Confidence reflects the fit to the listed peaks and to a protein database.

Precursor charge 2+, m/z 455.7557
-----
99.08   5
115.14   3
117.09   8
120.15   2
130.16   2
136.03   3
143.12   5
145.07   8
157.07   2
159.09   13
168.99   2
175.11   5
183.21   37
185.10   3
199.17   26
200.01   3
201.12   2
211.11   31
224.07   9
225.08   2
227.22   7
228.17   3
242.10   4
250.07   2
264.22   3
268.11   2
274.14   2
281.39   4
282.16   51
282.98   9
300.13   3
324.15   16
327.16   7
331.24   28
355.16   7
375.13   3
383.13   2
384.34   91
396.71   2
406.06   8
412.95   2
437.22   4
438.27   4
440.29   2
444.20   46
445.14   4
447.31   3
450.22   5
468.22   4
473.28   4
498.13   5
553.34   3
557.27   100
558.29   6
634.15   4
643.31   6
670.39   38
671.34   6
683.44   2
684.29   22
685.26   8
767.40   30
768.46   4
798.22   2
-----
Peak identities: 185.10 (y1); 282.16 (y2); 498.13 (y4); 684.29 (y5); 227.22 (b2); 264.22 (y2-H2O); 199.17 (a2); 159.09 (imm W); 685.26 (y5 13C)
Candidate: LLWTDPR[+10.0083] (prob. 0.50)
Measured neutral mass: 909.497 Da

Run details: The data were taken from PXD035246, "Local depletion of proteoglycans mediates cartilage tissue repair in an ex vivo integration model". The analysed material came from Sus scrofa domesticus. Sample conditions: material: articular cartilage explant; medium: SILAC DMEM with 10% dialyzed FBS, heavy arginine and lysine. Protease for the digest: trypsin. These are HCD spectra acquired on Orbitrap Fusion Lumos. The fragment scans are low resolution (about ±0.5 m/z).